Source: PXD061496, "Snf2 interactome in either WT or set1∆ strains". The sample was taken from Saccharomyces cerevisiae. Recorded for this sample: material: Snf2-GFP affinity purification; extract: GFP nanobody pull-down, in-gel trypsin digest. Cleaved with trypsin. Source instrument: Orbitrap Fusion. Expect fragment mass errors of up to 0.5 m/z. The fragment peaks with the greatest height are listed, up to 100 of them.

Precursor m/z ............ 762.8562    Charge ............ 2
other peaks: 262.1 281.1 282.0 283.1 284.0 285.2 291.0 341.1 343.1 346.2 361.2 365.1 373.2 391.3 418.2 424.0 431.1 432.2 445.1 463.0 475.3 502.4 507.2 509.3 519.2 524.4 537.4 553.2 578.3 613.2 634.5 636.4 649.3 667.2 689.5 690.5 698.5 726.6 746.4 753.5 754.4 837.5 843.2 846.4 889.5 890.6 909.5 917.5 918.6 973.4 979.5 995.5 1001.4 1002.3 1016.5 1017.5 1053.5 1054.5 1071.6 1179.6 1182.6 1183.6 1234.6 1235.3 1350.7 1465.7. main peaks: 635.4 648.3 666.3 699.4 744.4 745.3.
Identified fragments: 753.5 -> precursor-H2O++, 1016.5 -> b_9, 917.5 -> b_8, 837.5 -> y_8, 1053.5 -> y_10, 509.3 -> y_4, 343.1 -> b_2, 1017.5 -> b_9 iso1, 1179.6 -> b_10, 846.4 -> b_7, 346.2 -> y_3, 918.6 -> b_8 iso1, 1054.5 -> y_10 iso1
Proposed sequence: RE[+57.0215]ESESAAVYNGR
How sure: less likely, 30%
Other possibilities: none close
Measured neutral mass: 1523.698 Da